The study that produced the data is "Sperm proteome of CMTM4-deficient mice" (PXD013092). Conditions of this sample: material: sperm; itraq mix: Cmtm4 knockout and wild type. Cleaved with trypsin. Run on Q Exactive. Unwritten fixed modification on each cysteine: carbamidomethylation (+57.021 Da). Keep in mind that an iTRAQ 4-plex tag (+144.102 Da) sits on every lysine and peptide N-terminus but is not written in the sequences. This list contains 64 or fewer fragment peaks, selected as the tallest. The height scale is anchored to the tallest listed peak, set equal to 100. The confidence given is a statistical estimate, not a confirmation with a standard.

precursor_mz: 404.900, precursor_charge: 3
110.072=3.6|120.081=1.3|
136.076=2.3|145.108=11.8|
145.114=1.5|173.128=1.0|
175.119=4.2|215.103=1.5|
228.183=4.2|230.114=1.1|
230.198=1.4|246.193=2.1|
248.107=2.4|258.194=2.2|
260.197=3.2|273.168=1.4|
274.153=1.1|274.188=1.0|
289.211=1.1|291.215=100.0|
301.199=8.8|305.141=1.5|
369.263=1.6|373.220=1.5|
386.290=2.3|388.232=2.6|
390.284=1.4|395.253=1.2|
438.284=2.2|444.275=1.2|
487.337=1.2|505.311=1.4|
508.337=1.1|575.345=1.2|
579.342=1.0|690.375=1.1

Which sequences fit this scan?
LWYTVDK, highly likely

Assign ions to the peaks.
y1 at 291.215, y3 at 505.311, b1 at 258.194, b2 at 444.275, y1-NH3 at 274.188, y2-H2O at 388.232, b4-H2O at 690.375, a1 at 230.198, a3 at 579.342, int(VD) at 215.103, immonium Y at 136.076, tag ion at 145.108

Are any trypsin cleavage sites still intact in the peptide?
Missed cleavages: none.

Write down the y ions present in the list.
y1 and y3.

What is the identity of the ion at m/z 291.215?
m/z 291.215 is labelled y1, which refers to the last residue (K), charge 1+.